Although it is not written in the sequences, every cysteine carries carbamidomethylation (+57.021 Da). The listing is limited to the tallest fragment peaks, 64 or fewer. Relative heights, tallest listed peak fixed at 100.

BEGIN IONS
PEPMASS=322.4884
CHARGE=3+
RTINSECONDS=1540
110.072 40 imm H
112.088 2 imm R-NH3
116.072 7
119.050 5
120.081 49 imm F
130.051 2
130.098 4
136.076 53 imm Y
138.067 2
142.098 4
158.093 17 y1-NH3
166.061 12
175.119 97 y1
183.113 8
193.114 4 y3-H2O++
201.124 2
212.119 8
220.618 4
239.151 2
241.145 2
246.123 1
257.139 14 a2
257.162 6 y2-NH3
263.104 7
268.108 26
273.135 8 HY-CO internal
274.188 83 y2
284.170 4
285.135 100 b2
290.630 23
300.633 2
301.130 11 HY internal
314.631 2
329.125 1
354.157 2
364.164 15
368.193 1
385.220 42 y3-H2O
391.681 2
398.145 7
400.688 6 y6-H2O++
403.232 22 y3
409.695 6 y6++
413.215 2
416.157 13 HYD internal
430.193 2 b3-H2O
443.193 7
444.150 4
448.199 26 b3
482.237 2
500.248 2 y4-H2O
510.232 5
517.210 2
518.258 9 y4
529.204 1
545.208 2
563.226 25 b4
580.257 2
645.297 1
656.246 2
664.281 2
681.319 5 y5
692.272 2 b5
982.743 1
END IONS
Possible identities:
1. FHYDEVR [confident, 99%]
PTMs: none
Elemental formula: C44H60N12O13
Precursor mass error: +3.2 ppm
Bonds covered: 6 of 6
Species: Homo sapiens
Neutral mass: 964.443 Da
Residues whose order the peaks leave open: none

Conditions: The sample originates from Homo sapiens. Peptides were generated by digestion with trypsin. The spectra were recorded with HCD fragmentation.